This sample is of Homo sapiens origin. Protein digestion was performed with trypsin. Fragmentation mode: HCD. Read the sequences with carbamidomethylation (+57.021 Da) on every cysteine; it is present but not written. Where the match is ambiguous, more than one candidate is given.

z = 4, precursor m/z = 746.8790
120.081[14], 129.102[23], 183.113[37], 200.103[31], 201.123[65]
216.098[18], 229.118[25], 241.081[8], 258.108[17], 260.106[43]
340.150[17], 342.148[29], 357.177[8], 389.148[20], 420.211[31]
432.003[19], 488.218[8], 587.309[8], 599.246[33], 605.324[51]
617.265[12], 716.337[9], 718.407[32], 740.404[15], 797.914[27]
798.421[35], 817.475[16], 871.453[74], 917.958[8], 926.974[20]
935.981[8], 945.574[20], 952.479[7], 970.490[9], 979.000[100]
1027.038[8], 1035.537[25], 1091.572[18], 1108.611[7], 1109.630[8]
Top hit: EVMQEVAQLSQFDEELYKVIGKGSEK
Reliability: almost certain, 99%
Alternatives: none
Mods: none; Elemental formula: C131H210N32O45S; Precursor error: +0.7 ppm; Share of listed intensity explained: 87%; Bond coverage: 15 of 25; Protein's organism: Homo sapiens; Neutral mass: 2983.487 Da; Order not shown by the fragments: M3-Q4, A7-Q8, S10-Q11, E14-Y17, G21-K22, G23-K26
Annotated peaks:
120.081 → imm. F
129.102 → y1-H2O+
200.103 → internal AQ
201.123 → a2+
216.098 → internal SQ
229.118 → b2+
258.108 → internal QE
260.106 → internal MQ
342.148 → b3-H2O+
357.177 → internal QEV
389.148 → internal MQE
420.211 → y4+
488.218 → b4+
587.309 → y6-H2O+
599.246 → b5-H2O+
605.324 → y6+
617.265 → b5+
716.337 → b6+
718.407 → y7+
740.404 → y13++
797.914 → y14++
798.421 → y14++ isotope
817.475 → y8+
871.453 → y15++
926.974 → y16-NH3++
945.574 → y9+
952.479 → y25+++
970.490 → y17-NH3++
979.000 → y17++
1027.038 → y18-NH3++
1035.537 → y18++